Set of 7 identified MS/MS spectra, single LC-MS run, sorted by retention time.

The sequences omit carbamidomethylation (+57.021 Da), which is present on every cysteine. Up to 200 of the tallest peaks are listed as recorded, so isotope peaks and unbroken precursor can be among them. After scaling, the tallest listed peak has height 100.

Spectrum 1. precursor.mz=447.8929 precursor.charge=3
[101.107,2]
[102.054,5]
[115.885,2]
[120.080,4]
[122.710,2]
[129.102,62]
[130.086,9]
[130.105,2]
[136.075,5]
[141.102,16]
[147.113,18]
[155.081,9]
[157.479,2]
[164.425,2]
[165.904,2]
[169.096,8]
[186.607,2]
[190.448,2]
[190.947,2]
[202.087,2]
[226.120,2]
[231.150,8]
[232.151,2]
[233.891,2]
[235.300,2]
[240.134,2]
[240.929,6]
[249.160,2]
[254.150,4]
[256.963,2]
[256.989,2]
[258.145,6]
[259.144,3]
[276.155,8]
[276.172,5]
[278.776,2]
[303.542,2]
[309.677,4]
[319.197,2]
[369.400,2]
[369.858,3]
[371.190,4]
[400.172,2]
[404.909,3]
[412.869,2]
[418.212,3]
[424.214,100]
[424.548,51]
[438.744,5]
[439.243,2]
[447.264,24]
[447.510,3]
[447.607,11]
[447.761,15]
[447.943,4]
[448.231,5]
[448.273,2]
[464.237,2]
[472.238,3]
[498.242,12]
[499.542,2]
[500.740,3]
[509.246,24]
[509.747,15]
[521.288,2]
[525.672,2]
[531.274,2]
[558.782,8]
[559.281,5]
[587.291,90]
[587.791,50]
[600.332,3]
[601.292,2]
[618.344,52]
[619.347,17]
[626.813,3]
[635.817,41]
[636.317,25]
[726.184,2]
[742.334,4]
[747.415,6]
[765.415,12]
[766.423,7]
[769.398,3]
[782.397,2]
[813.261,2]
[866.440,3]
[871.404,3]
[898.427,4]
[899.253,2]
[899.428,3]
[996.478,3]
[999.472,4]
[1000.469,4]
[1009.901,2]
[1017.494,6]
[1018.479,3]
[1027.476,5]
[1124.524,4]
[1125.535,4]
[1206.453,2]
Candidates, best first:
#1 APGVPRETEEEK: 0.99
Modified residues: none | Theoretical neutral mass: 1340.6572 Da | Backbone bonds with an ion: 6 of 11
Peak assignments: 101.107 [immonium K], 102.054 [immonium E], 129.102 [y1-H2O], 130.086 [y1-NH3], 130.105 [y1-H2O M+1], 141.102 [a2], 147.113 [y1], 169.096 [b2], 226.120 [b3], 254.150 [internal PGV], 258.145 [y2-H2O], 276.155 [y2], 424.214 [y11(3+)], 424.548 [y11(3+) M+1], 509.246 [y8(2+)], 509.747 [y8(2+) M+1], 558.782 [y9(2+)], 559.281 [y9(2+) M+1], 587.291 [y10(2+)], 587.791 [y10(2+) M+1], 626.813 [y11-H2O(2+)], 635.817 [y11(2+)], 636.317 [y11(2+) M+1], 742.334 [internal PRETEE], 999.472 [y8-H2O], 1000.469 [y8-H2O M+1]

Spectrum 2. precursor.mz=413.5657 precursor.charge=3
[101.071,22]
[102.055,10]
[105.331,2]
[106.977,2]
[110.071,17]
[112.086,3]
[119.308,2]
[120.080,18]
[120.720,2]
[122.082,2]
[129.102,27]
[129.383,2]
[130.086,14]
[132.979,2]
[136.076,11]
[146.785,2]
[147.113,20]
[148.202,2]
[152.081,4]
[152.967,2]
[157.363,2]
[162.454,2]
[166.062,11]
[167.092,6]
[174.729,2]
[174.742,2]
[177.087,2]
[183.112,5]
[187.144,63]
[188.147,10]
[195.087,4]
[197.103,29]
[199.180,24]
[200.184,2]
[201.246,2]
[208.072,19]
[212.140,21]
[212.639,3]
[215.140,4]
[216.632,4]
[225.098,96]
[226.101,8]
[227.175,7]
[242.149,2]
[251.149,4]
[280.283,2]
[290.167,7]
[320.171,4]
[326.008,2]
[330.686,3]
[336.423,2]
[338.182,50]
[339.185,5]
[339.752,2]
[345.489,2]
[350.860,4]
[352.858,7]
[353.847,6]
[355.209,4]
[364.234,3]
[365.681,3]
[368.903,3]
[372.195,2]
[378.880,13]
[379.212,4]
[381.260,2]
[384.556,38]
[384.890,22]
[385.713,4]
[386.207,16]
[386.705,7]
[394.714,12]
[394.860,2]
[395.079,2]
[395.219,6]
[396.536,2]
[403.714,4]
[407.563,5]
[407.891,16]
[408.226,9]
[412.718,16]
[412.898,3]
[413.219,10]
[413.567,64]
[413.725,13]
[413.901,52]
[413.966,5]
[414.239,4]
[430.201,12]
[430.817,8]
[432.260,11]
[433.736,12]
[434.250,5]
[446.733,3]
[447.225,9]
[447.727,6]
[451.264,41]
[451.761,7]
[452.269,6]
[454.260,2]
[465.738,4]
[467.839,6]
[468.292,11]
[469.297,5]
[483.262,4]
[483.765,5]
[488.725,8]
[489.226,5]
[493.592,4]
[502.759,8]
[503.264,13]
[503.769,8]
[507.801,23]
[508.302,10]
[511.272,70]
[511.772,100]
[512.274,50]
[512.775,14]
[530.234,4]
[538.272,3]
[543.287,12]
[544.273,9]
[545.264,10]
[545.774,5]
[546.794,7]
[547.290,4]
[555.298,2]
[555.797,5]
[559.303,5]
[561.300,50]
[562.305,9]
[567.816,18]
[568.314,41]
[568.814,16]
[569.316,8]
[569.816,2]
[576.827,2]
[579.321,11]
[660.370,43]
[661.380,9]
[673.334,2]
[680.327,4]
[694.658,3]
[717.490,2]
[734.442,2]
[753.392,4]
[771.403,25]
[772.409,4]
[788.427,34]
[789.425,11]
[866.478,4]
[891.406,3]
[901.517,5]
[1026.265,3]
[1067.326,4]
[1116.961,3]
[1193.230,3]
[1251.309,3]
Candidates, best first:
#1 SHLIQVEREK: 0.99
Modified residues: none | Theoretical neutral mass: 1237.6779 Da | Backbone bonds with an ion: 8 of 9
Peak assignments: 101.071 [immonium Q], 102.055 [immonium E], 110.071 [immonium H], 112.086 [immonium R-NH3], 129.102 [y1-H2O], 130.086 [y1-NH3], 147.113 [y1], 197.103 [a2], 199.180 [internal LI-CO], 200.184 [internal LI-CO M+1], 216.632 [y3(2+)], 225.098 [b2], 226.101 [b2 M+1], 227.175 [internal LI], 242.149 [internal IQ], 251.149 [internal HL], 290.167 [b5(2+)], 320.171 [b3-H2O], 330.686 [y5(2+)], 338.182 [b3], 339.185 [b3 M+1], 364.234 [internal HLI], 384.556 [y9(3+)], 384.890 [y9(3+) M+1], 385.713 [y6-H2O(2+)], 386.207 [y6-NH3(2+)], 386.705 [y6-NH3(2+) M+1], 394.714 [y6(2+)], 395.219 [y6(2+) M+1], 407.563 [precursor-H2O(3+)], 407.891 [precursor-NH3(3+)], 408.226 [precursor-NH3(3+) M+1], 413.567 [precursor(3+)], 413.901 [precursor(3+) M+1], 414.239 [precursor(3+) M+2], 432.260 [y3], 451.264 [b4], 452.269 [b4 M+1], 507.801 [y8(2+)], 508.302 [y8(2+) M+1], 543.287 [y4-H2O], 544.273 [y4-NH3], 546.794 [b9(2+)], 561.300 [y4], 562.305 [y4 M+1], 567.816 [y9-NH3(2+)], 579.321 [b5], 660.370 [y5], 661.380 [y5 M+1], 771.403 [y6-NH3], 772.409 [y6-NH3 M+1], 788.427 [y6], 789.425 [y6 M+1], 901.517 [y7]

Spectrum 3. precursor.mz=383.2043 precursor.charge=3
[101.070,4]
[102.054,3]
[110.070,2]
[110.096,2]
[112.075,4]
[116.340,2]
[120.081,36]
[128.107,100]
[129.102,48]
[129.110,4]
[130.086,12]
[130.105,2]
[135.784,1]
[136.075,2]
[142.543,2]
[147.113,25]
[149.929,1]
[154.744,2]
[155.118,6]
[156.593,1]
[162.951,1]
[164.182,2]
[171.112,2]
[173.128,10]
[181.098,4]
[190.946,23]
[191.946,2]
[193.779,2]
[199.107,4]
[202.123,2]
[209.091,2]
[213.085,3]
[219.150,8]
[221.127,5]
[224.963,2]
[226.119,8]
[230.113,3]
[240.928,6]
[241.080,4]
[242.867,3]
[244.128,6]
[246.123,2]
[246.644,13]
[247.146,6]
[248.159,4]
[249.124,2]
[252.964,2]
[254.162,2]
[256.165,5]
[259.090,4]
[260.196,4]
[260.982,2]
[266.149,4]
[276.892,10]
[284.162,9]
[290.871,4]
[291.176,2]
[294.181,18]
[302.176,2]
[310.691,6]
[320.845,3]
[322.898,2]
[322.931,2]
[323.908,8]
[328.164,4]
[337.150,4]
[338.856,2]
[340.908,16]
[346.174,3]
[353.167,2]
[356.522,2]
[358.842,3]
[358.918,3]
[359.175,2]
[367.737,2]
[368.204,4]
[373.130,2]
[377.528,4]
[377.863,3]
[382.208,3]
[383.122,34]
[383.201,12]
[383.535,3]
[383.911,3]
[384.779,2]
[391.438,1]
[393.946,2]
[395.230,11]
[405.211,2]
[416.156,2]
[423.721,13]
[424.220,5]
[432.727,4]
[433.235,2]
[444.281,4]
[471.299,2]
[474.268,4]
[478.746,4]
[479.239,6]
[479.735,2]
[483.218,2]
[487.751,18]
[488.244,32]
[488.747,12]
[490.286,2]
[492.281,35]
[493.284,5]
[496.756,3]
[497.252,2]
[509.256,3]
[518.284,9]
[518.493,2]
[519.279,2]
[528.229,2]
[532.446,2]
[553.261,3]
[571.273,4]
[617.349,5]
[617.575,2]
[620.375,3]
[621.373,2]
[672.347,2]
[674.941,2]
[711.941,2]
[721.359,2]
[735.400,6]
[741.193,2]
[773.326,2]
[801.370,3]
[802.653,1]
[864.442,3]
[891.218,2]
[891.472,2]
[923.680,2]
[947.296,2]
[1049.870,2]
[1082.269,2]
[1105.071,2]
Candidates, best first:
#1 (+42.01)-LQEDKPTFK: 0.99
Modified residues: acetylation on the N-terminus | Theoretical neutral mass: 1146.5921 Da | Backbone bonds with an ion: 8 of 8
Peak assignments: 101.070 [immonium Q], 102.054 [immonium E], 120.081 [immonium F], 128.107 [a1], 129.102 [y1-H2O], 129.110 [a1 M+1], 130.086 [y1-NH3], 130.105 [y1-H2O M+1], 147.113 [y1], 171.112 [internal PT-CO], 181.098 [internal PT-H2O], 199.107 [internal PT], 221.127 [internal TF-CO], 244.128 [internal DK], 246.644 [y4(2+)], 247.146 [y4(2+) M+1], 249.124 [internal TF], 256.165 [a2], 266.149 [b2-H2O], 284.162 [b2], 294.181 [y2], 302.176 [y5-NH3(2+)], 310.691 [y5(2+)], 328.164 [internal PTF-H2O], 346.174 [internal PTF], 368.204 [y6(2+)], 377.528 [precursor-NH3(3+)], 377.863 [precursor-NH3(3+) M+1], 383.201 [precursor(3+)], 383.535 [precursor(3+) M+1], 395.230 [y3], 423.721 [y7-H2O(2+)], 424.220 [y7-H2O(2+) M+1], 432.727 [y7(2+)], 474.268 [y4-H2O], 487.751 [y8-H2O(2+)], 488.244 [y8-NH3(2+)], 488.747 [y8-NH3(2+) M+1], 492.281 [y4], 493.284 [y4 M+1], 496.756 [y8(2+)], 528.229 [b4], 620.375 [y5], 621.373 [y5 M+1], 735.400 [y6], 864.442 [y7]

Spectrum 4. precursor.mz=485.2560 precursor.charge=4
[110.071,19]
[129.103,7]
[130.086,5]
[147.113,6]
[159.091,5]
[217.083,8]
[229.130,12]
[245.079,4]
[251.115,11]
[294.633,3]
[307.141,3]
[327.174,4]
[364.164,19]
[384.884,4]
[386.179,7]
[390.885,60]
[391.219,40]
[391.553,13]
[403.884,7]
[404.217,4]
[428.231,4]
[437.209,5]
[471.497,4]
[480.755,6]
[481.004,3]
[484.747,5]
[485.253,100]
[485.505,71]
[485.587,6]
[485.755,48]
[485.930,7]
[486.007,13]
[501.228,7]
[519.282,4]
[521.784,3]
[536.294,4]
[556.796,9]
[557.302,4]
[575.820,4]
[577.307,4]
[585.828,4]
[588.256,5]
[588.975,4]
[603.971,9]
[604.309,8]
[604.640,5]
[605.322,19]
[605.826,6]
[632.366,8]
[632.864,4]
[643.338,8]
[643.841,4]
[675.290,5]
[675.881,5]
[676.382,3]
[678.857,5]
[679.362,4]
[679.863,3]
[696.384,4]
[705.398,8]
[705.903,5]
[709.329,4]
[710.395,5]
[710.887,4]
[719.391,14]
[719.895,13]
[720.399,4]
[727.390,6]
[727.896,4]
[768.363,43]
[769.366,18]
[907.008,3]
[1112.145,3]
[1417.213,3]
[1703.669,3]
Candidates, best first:
#1 GGDRVPADLRIISSHGCK: 0.99
Modified residues: only the fixed ones | Theoretical neutral mass: 1936.9901 Da | Backbone bonds with an ion: 13 of 17
Peak assignments: 110.071 [immonium H], 129.103 [y1-H2O], 130.086 [y1-NH3], 147.113 [y1], 251.115 [y4(2+)], 294.633 [y5(2+)], 307.141 [y2], 327.174 [b7(2+)], 364.164 [y3], 386.179 [b4], 390.885 [y10(3+)], 391.219 [y10(3+) M+1], 391.553 [y10(3+) M+2], 480.755 [precursor-H2O(4+)], 481.004 [precursor-NH3(4+)], 485.253 [precursor(4+)], 485.505 [precursor(4+) M+1], 485.755 [precursor(4+) M+2], 486.007 [precursor(4+) M+3], 501.228 [y4], 519.282 [b10(2+)], 575.820 [b11(2+)], 577.307 [y10-NH3(2+)], 585.828 [y10(2+)], 588.256 [y5], 632.366 [b12(2+)], 632.864 [b12(2+) M+1], 643.338 [y11(2+)], 643.841 [y11(2+) M+1], 675.290 [y6], 675.881 [b13(2+)], 676.382 [b13(2+) M+1], 678.857 [y12(2+)], 679.362 [y12(2+) M+1], 679.863 [y12(2+) M+2], 710.395 [b14-H2O(2+)], 710.887 [b14-NH3(2+)], 719.391 [b14(2+)], 719.895 [b14(2+) M+1], 720.399 [b14(2+) M+2], 727.390 [y13(2+)], 727.896 [y13(2+) M+1], 768.363 [b8], 769.366 [b8 M+1]

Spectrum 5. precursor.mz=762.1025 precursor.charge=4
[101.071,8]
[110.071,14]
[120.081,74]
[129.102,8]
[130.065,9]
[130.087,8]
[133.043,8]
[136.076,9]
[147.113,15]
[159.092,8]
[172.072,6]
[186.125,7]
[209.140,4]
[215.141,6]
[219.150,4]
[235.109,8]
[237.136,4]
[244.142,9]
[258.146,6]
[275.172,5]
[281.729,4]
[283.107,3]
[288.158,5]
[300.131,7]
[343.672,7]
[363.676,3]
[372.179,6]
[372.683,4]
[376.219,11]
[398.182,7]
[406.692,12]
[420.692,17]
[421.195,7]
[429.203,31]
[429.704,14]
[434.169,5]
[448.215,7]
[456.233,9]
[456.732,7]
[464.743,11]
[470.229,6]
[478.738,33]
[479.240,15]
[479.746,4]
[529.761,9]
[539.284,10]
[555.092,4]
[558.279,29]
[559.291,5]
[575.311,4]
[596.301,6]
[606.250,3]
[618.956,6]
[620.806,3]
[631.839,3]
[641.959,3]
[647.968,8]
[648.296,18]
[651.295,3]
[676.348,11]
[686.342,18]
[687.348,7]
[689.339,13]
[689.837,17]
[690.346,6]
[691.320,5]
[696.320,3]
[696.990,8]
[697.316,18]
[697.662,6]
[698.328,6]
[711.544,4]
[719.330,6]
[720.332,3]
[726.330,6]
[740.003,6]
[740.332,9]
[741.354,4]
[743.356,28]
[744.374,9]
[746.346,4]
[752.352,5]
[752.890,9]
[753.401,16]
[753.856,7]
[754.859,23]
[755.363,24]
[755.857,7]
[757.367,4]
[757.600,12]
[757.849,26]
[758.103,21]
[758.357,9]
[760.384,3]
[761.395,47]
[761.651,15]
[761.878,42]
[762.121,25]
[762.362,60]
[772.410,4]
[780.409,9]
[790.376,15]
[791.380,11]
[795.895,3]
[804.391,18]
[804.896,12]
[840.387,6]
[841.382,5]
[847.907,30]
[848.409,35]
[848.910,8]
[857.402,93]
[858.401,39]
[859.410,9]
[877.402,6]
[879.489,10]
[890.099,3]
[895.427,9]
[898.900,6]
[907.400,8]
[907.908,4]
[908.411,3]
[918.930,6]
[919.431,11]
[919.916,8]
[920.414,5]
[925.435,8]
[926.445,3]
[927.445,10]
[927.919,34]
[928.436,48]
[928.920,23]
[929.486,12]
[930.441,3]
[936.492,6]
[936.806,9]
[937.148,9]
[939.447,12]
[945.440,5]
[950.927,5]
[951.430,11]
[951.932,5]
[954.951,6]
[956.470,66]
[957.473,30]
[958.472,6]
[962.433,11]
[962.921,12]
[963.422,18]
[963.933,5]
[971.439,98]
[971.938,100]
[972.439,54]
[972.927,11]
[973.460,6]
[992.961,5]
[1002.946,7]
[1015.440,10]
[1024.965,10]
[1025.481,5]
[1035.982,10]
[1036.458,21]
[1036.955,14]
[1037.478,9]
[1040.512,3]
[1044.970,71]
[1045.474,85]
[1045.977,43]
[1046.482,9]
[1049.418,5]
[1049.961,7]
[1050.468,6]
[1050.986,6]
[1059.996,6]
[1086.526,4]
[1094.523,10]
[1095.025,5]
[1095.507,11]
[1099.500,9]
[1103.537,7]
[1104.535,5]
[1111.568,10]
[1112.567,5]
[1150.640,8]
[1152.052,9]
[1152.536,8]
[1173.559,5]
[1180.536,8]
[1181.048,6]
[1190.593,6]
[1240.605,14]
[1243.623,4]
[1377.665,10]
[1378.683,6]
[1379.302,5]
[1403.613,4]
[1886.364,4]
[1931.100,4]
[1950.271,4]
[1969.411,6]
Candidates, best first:
#1 SRWQQGNVFSCSVMHEALHNHYTQK via the M+1 peak: 0.90
Modified residues: only the fixed ones | Theoretical neutral mass: 3043.3930 Da | Backbone bonds with an ion: 22 of 24
Peak assignments: 101.071 [immonium Q], 110.071 [immonium H], 120.081 [immonium F], 129.102 [y1-H2O], 130.087 [y1-NH3], 133.043 [immonium C(cam)], 136.076 [immonium Y], 147.113 [y1], 159.092 [immonium W], 172.072 [internal GN], 235.109 [internal FS], 244.142 [b2], 258.146 [y2-NH3], 275.172 [y2], 300.131 [internal QGN], 343.672 [b5(2+)], 363.676 [b6-NH3(2+)], 372.179 [b6(2+)], 372.683 [b6(2+) M+1], 376.219 [y3], 420.692 [b7-NH3(2+)], 421.195 [b7-NH3(2+) M+1], 429.203 [b7(2+)], 429.704 [b7(2+) M+1], 434.169 [internal SCSV], 470.229 [b8-NH3(2+)], 478.738 [b8(2+)], 479.240 [b8(2+) M+1], 479.746 [b8(2+) M+2], 539.284 [y4], 558.279 [b4], 618.956 [y15(3+)], 620.806 [y10(2+)], 647.968 [y16(3+)], 676.348 [y5], 686.342 [b5], 687.348 [b5 M+1], 689.339 [y11(2+)], 689.837 [y11(2+) M+1], 696.990 [y17(3+)], 719.330 [b12(2+)], 726.330 [b6-NH3], 743.356 [b6], 746.346 [y12-NH3(2+)], 752.352 [b19(3+)], 754.859 [y12(2+)], 755.363 [y12(2+) M+1], 757.600 [precursor-NH3(4+)], 757.849 [precursor-NH3(4+) M+1], 758.103 [precursor-NH3(4+) M+2], 758.357 [precursor-NH3(4+) M+3], 790.376 [y6], 791.380 [y6 M+1], 804.391 [y13(2+)], 804.896 [y13(2+) M+1], 840.387 [b7-NH3], 847.907 [y14(2+)], 848.409 [y14(2+) M+1], 848.910 [y14(2+) M+2], 857.402 [b7], 858.401 [b7 M+1], 859.410 [b7 M+2], 918.930 [y15-H2O(2+)], 919.431 [y15-H2O(2+) M+1], 927.445 [y7], 927.919 [y15(2+)], 939.447 [b8-NH3], 956.470 [b8], 957.473 [b8 M+1], 958.472 [b8 M+2], 962.433 [y16-H2O(2+)], 962.921 [y16-NH3(2+)], 963.422 [y16-NH3(2+) M+1], 971.439 [y16(2+)], 971.938 [y16(2+) M+1], 972.439 [y16(2+) M+2], 1002.946 [b17(2+)], 1035.982 [y17-H2O(2+)], 1036.458 [y17-NH3(2+)], 1036.955 [y17-NH3(2+) M+1], 1044.970 [y17(2+)], 1045.474 [y17(2+) M+1], 1045.977 [y17(2+) M+2], 1046.482 [y17(2+) M+3], 1050.986 [b18-NH3(2+)], 1086.526 [b9-NH3], 1103.537 [b9], 1104.535 [b9 M+1], 1111.568 [y9], 1112.567 [y9 M+1], 1173.559 [b10-NH3], 1240.605 [y10], 1377.665 [y11]

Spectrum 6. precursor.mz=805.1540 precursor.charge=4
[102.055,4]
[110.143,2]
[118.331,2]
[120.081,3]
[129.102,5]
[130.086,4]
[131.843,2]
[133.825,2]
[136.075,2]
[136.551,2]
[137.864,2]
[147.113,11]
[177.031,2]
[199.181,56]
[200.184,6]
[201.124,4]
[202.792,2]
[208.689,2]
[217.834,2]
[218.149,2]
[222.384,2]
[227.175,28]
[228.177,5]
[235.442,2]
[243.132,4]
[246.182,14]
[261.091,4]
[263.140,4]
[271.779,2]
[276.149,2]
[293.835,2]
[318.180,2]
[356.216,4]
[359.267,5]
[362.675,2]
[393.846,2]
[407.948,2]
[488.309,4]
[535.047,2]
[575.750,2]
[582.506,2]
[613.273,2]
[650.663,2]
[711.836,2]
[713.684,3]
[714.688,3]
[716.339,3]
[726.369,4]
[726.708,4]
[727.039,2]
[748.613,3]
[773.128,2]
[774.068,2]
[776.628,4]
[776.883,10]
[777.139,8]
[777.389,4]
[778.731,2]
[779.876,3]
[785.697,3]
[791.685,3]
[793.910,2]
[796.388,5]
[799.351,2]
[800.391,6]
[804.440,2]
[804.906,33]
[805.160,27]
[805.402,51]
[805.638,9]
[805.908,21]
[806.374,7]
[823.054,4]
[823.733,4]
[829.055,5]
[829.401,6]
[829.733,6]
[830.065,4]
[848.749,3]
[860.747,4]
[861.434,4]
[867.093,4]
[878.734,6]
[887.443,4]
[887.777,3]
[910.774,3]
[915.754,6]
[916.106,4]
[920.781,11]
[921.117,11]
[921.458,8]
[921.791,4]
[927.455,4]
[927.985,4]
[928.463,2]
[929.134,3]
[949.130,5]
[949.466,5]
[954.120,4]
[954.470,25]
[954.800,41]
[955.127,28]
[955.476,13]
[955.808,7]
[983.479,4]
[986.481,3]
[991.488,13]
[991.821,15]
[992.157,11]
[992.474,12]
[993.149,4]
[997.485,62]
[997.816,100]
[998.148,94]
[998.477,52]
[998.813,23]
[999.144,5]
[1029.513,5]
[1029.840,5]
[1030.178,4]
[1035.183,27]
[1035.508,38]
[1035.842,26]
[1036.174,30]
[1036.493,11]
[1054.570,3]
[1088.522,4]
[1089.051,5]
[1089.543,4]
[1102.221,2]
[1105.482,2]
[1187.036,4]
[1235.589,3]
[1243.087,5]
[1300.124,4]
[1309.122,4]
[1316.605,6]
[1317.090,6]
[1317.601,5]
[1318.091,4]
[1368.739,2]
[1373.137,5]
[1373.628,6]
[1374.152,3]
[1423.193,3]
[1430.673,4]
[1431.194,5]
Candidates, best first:
#1 LLETTDRPDGHQNNLRSSAYESLMEIVK via the M+1 peak: 0.85
Modified residues: none | Theoretical neutral mass: 3215.5881 Da | Backbone bonds with an ion: 14 of 27
Peak assignments: 102.055 [immonium E], 129.102 [y1-H2O], 130.086 [y1-NH3], 136.075 [immonium Y], 147.113 [y1], 199.181 [a2], 200.184 [a2 M+1], 201.124 [internal SL], 227.175 [b2], 228.177 [b2 M+1], 243.132 [internal LE], 246.182 [y2], 261.091 [internal ME], 356.216 [b3], 359.267 [y3], 488.309 [y4], 776.628 [y27(4+)], 776.883 [y27(4+) M+1], 777.139 [y27(4+) M+2], 777.389 [y27(4+) M+3], 796.388 [b14(2+)], 800.391 [precursor-H2O(4+)], 804.906 [precursor(4+)], 805.160 [precursor(4+) M+1], 829.055 [b22(3+)], 848.749 [y22(3+)], 861.434 [y15-H2O(2+)], 920.781 [y24(3+)], 921.117 [y24(3+) M+1], 921.458 [y24(3+) M+2], 921.791 [y24(3+) M+3], 927.455 [y16(2+)], 954.470 [y25(3+)], 954.800 [y25(3+) M+1], 955.127 [y25(3+) M+2], 991.488 [y17(2+)], 997.485 [y26(3+)], 997.816 [y26(3+) M+1], 998.148 [y26(3+) M+2], 998.477 [y26(3+) M+3], 1035.183 [y27(3+)], 1088.522 [y19(2+)], 1235.589 [b11], 1243.087 [b22(2+)], 1431.194 [y25(2+)]

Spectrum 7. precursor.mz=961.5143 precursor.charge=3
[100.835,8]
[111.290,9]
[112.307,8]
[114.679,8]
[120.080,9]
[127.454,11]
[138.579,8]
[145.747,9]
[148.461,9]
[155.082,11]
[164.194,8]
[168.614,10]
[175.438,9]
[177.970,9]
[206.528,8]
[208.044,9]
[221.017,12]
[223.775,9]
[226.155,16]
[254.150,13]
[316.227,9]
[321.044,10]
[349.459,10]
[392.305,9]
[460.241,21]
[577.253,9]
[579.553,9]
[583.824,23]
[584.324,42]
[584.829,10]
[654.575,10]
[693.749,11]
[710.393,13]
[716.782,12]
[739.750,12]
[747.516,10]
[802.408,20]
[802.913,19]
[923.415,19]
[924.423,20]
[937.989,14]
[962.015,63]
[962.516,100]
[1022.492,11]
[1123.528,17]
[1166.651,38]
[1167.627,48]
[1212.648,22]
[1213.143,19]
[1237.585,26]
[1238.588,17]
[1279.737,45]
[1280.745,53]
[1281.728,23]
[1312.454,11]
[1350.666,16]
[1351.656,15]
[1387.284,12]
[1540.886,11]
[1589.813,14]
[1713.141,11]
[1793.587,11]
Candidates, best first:
#1 GPGLQRMVLVDLPGVINTVTSGM(+15.99)APDTK: 0.90
Modified residues: oxidation on M23 | Theoretical neutral mass: 2881.5042 Da | Backbone bonds with an ion: 9 of 27
Peak assignments: 155.082 [b2], 254.150 [internal PGV], 460.241 [y4], 583.824 [b11(2+)], 802.408 [y16(2+)], 802.913 [y16(2+) M+1], 923.415 [y9], 924.423 [y9 M+1], 1022.492 [y10], 1123.528 [y11], 1166.651 [b11], 1167.627 [b23-H2O(2+)], 1237.585 [y12], 1238.588 [y12 M+1], 1279.737 [b12], 1280.745 [b12 M+1], 1350.666 [y13]

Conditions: Taxonomy: Homo sapiens. Enzyme: trypsin. Peptide fragmentation: HCD.